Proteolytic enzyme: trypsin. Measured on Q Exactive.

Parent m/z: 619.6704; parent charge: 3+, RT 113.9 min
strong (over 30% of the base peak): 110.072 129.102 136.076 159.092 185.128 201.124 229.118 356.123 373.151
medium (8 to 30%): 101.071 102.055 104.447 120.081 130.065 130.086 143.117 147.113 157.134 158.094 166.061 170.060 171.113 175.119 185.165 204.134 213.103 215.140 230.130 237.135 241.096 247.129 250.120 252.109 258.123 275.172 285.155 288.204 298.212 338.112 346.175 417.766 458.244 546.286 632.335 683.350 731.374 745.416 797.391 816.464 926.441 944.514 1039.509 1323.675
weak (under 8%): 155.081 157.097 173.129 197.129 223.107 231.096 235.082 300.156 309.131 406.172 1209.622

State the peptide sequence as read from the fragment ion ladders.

With m/z 619.6704 and charge 3+, the precursor has a neutral mass of 1855.989 Da.

y series, read from the C-terminus, starting from water plus a proton (19.018):
y1 175.119: +156.101 = R
y2 288.204: +113.085 = L/I
y4 546.286: +258.082 = maybe E + E
y5 683.350: +137.064 = H
y6 797.391: +114.041 = N
y7 926.441: +129.050 = E
y8 1039.509: +113.068 = L/I
y10 1209.622: +170.113 = a gap consistent with A + V, or G + L/I
y11 1323.675: +114.053 = N
Mass difference, last y ion to MH+: 533.32 = a gap that this step does not resolve

b series read N-terminus first; origin at a proton (1.007):
b2 185.128: +184.121 = a gap consistent with A + L/I
b3 298.212: +113.084 = L/I

From b 298.212, y 1323.675 and the neutral mass: 236.12 = a gap consistent with H + V

Partial sequence: (184.121 Da)L(236.12 Da)N(170.113 Da)LENH(258.082 Da)LR. L = Leu or Ile.

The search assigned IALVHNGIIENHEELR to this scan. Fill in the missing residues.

184.121 Da is IA, whose residues add up to 184.121.
236.12 Da is VH, whose residues add up to 236.127.
170.113 Da is GI, whose residues add up to 170.106.
258.082 Da is EE, whose residues add up to 258.085.
Whole peptide: calculated 1855.990 Da, measured 1855.989.

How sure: confident
Explained peaks:
- 102.055: imm E
- 110.072: imm H
- 157.134: a2
- 158.094: y1-NH3
- 175.119: y1
- 185.128: b2
- 285.155: internal-NGI
- 288.204: y2
- 298.212: b3
- 309.131: internal-HNG
- 546.286: y4
- 683.350: y5
- 797.391: y6
- 926.441: y7
- 1039.509: y8
- 1209.622: y10
- 1323.675: y11